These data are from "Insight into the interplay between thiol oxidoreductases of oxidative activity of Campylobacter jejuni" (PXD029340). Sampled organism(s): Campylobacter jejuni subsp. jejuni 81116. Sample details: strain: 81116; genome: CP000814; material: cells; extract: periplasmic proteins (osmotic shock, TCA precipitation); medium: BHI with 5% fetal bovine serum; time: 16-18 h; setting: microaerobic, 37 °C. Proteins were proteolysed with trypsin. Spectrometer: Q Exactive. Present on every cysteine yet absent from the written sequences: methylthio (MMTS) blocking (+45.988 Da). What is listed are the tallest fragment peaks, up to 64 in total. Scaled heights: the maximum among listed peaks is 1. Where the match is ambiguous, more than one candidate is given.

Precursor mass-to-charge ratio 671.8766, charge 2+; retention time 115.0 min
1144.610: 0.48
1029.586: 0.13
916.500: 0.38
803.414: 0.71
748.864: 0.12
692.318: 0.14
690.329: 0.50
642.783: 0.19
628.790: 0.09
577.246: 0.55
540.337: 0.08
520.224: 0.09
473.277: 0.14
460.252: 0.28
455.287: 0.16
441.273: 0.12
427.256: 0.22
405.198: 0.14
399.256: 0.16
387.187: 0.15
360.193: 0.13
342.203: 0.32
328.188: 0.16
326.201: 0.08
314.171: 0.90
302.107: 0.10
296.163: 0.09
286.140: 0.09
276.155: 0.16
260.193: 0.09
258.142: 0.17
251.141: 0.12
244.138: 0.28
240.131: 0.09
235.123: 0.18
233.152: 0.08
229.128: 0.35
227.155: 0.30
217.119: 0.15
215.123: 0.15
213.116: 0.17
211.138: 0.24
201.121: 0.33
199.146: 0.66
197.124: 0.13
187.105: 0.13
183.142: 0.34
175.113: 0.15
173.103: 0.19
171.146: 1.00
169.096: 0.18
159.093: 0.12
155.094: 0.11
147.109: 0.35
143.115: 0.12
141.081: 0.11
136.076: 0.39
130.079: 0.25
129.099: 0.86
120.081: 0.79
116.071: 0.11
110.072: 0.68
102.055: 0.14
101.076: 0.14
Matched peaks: Imm-E (102.055) | b2 (199.146) | y2-H2O (258.142) | y2 (276.155) | int LGD (286.140) | b3-H2O (296.163) | b3 (314.171) | int VDL (328.188) | int DLI (342.203) | y3-H2O (387.187) | y3 (405.198) | b4 (427.256) | int VDLI (441.273) | int DLIL (455.287) | y4 (520.224) | b5 (540.337) | y5 (577.246) | y6 (690.329) | y7 (803.414) | y8 (916.500) | y9 (1029.586) | y10 (1144.610)
Peptide call: VVDLILLGDEEK, confident, 99%
Formula: C60H103N13O21
Theoretical neutral mass: 1341.7391 Da
Mass error: -0.4 ppm
Bond coverage: 9 of 11
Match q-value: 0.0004
Measured neutral mass: 1341.739 Da
Stretches of unproven order: E11-K12